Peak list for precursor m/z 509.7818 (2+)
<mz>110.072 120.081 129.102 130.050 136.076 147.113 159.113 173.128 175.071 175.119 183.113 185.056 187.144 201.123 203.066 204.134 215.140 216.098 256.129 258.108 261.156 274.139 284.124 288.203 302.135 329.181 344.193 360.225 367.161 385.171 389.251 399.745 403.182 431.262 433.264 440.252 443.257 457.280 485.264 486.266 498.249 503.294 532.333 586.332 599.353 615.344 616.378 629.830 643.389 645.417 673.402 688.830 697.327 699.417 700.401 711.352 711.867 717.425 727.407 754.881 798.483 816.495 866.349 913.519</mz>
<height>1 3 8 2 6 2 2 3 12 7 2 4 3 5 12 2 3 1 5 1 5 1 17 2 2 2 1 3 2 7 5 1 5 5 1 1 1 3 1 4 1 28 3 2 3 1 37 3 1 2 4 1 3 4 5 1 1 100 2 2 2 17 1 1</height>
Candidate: DSVTLNTLR
Estimated probability: 99%
Could also be: none close
PTMs: none | Elemental formula: C42H75N13O16 | Calculated monoisotopic mass: 1017.5455 Da | Precursor mass error: +3.5 ppm | Explained intensity: 78% | Cleavages seen: 7 of 8 | Taxon: Akkermansia muciniphila | Observed mass: 1017.549 Da | Stretches of unproven order: D1-S2
Labelled peaks: internal VT-CO (173.13); a2 (175.07); y1 (175.12); internal VT-H2O (183.11); b2-H2O (185.06); internal TL-CO (187.14); internal VT (201.12); b2 (203.07); internal TL (215.14); internal NT (216.10); a3 (274.14); b3-H2O (284.12); y2 (288.20); b3 (302.14); internal TLN (329.18); b4-H2O (385.17); y3 (389.25); y7-H2O 2+ (399.75); b4 (403.18); y8-H2O 2+ (443.26); y4-NH3 (486.27); y4 (503.29); y5-NH3 (599.35); y5 (616.38); y6-H2O (699.42); y6-NH3 (700.40); y6 (717.43); y7-H2O (798.48); y7 (816.50)
Probably co-isolated: KTNIASYSCRPGDVIAVGGK [z=4] - y1 (147.11); y2 (204.13); y3 (261.16); b3 (344.19); y4 (360.23); y5 (431.26); b4 (457.28); b6 (615.34)

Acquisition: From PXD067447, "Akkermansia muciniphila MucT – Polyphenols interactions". The biological source of the sample is Akkermansia muciniphila ATCC BAA-835. The sample: strain: MucT (ATCC BAA-835); material: cells; medium: basal medium; treatment: vehicle control; time: 12 h. The peptides come from proteins digested with trypsin. These are HCD spectra acquired on Orbitrap Exploris 480.